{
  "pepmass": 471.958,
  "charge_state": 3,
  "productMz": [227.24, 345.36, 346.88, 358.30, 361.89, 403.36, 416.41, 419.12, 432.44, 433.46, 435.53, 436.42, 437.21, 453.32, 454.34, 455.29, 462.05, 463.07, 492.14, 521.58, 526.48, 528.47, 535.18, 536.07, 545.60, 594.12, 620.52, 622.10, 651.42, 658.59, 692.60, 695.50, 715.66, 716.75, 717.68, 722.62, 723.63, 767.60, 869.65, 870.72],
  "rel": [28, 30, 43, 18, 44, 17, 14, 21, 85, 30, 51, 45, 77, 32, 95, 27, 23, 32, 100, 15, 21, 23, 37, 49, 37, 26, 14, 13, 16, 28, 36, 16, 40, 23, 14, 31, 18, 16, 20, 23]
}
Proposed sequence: IREPLLFLSGLR
Probability correct: 0.99
Modifications: none; Molecular formula: C66H112N18O16; Monoisotopic mass: 1412.8504 Da; Explained intensity: 45%; Neutral mass: 1412.852 Da
Matched peaks: y3 345.36; y6^2+ 346.88; b6^2+ 361.89; y7^2+ 403.36; y4 432.44; y4 M+1 433.46; b7^2+ 435.53; b8^2+ 492.14; b9-18^2+ 526.48; y5-17 528.47; y5 545.60; b11^2+ 620.52; y6 692.60; b6 722.62; b6 M+1 723.63; b7 869.65

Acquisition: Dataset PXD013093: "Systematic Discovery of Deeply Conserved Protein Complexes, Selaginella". Derived from Selaginella moellendorffii. The sample: run type: fraction series; material: green tissue; extract: native protein extract, size exclusion chromatography; fraction: SEC fraction 05. The peptides result from digestion with trypsin. The experiment used Orbitrap Fusion Lumos as its mass spectrometer. Fragment tolerance: 0.5 m/z.